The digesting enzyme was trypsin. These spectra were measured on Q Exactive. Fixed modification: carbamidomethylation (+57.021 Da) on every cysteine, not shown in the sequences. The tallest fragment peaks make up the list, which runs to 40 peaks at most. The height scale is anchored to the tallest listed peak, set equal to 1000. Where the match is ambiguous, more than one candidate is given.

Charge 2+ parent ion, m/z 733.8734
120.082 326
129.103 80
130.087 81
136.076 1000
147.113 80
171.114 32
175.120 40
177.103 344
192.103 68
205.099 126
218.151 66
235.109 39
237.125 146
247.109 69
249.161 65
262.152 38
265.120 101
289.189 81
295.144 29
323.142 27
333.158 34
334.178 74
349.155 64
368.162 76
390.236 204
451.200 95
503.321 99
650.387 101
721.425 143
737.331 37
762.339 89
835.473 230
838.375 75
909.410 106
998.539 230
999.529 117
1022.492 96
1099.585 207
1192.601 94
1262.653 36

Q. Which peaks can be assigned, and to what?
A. 147.11 y1 +K, 218.15 y2 +A, 289.19 y3 +A, 390.24 y4 +T, 503.32 y5 +I, 650.39 y6 +F, 721.43 y7 +A, 835.47 y8 +N, 998.54 y9 +Y, 1099.59 y10 +T, 1262.65 y11 +Y, 205.10 b2 +GF, 368.16 b3 +Y, 129.10 y1-H2O, 130.09 y1-NH3, 451.20 b4-H2O, 177.10 a2, 237.13 int YT-CO, 247.11 int YT-H2O, 265.12 int YT, 333.16 int NAF, 349.16 int YNA, 120.08 immonium F, 136.08 immonium Y

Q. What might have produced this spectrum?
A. GFYTYNAFITAAK
Assignment confidence: almost certain

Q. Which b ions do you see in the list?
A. b2 and b3.

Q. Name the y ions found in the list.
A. y1, y2, y3, y4, y5, y6, y7, y8, y9, y10 and y11.